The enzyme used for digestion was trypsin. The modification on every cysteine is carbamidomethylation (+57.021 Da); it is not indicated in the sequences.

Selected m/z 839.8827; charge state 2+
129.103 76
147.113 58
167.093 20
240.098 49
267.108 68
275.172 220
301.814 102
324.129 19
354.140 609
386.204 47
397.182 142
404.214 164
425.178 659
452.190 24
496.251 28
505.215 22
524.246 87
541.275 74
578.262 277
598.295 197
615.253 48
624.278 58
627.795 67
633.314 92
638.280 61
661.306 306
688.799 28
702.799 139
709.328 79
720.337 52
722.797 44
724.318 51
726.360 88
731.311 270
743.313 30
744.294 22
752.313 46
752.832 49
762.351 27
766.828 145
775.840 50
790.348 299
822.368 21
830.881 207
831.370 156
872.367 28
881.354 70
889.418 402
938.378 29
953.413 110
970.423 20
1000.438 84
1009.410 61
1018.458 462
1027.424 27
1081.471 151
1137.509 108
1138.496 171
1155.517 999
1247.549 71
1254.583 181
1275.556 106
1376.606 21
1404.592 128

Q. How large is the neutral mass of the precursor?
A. (m/z − 1.00728) × 2 = 1677.751 Da.

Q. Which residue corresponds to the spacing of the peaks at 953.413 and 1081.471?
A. The residue matching the gap of 128.058 is glutamine (Q), residue mass 128.059.

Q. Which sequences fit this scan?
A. [Gln->pyro-Glu]-QQNAVHEYQGHEGAK
Probability correct: 0.99

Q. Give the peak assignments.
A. {"147.113": "y1", "275.172": "y3", "404.214": "y4", "541.275": "y5", "598.295": "y6", "889.418": "y8", "1018.458": "y9", "1155.517": "y10", "578.262": "y10^2", "1254.583": "y11", "627.795": "y11^2", "720.337": "y13^2", "240.098": "b2", "354.140": "b3", "425.178": "b4", "524.246": "b5", "661.306": "b6", "790.348": "b7", "953.413": "b8", "1081.471": "b9", "1138.496": "b10", "1275.556": "b11", "638.280": "b11^2", "1404.592": "b12", "702.799": "b12^2", "731.311": "b13^2", "766.828": "b14^2", "129.103": "y1-H2O", "386.204": "y4-H2O", "709.328": "y7-NH3", "1137.509": "y10-H2O", "722.797": "b13-NH3^2", "397.182": "a4", "496.251": "a5", "633.314": "a6", "762.351": "a7", "1247.549": "a11", "1376.606": "a12", "830.881": "precursor-H2O^2", "831.370": "precursor-NH3^2", "267.108": "internal HE", "324.129": "internal GHE", "452.190": "internal QGHE"}

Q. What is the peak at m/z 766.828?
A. The ion observed at m/z 766.828 is b14^2. It represents the first 14 residues (QQNAVHEYQGHEGA), charge 2+.

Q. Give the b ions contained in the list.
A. b2, b3, b4, b5, b6, b7, b8, b9, b10, b11, b12, b13 and b14.